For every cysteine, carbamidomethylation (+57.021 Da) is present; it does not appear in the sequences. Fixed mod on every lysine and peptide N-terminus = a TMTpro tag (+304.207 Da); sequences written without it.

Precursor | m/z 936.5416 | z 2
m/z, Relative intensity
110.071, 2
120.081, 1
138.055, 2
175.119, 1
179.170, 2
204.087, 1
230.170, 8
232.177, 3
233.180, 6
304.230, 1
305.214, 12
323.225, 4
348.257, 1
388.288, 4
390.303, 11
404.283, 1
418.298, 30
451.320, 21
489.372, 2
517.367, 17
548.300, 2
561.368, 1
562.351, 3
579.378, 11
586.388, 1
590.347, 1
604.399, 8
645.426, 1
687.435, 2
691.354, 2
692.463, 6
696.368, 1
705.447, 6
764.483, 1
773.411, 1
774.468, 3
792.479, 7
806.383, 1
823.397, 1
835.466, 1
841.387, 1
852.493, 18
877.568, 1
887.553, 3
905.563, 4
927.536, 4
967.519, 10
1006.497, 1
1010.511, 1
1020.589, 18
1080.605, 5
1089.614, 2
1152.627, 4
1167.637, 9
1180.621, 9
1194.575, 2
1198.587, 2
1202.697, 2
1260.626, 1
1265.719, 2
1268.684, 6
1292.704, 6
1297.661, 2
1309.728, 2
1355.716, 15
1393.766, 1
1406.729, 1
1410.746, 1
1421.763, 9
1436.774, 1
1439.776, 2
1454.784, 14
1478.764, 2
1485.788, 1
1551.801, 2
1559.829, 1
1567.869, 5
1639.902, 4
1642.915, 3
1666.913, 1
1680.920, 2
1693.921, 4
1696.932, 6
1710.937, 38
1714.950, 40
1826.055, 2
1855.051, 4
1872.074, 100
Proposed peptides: {"IVSTSLDCLQK": "secure"}
Precursor error: +0.2 ppm
Explained intensity: 66%
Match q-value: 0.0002
Residues whose order the peaks leave open: none
Marked peaks:
305.214  intact tag
390.303  a1
418.298  b1
451.320  y1
489.372  a2
517.367  b2
561.368  y2-H2O
562.351  y2-NH3
579.378  y2
586.388  b3-H2O
604.399  b3
687.435  b4-H2O
692.463  y3
705.447  b4
764.483  a5
774.468  b5-H2O
792.479  b5
835.466  y4-NH3
852.493  y4
877.568  a6
887.553  b6-H2O
905.563  b6
927.536  precursor-H2O(2+)
967.519  y5
1020.589  b7
1080.605  y6
1152.627  a8
1167.637  y7
1180.621  b8
1268.684  y8
1355.716  y9
1393.766  a10
1421.763  b10
1436.774  y10-H2O
1454.784  y10
1872.074  precursor

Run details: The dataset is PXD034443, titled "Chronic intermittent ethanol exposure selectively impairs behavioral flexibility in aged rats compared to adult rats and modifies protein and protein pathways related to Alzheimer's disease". Species sampled: Rattus norvegicus. Recorded for this sample: material: hippocampus; time: aged (70 weeks old at start); tmt mix: ethanol gavage and water gavage rats; fraction: 11. Protease used: trypsin. Which instrument? Q Exactive HF.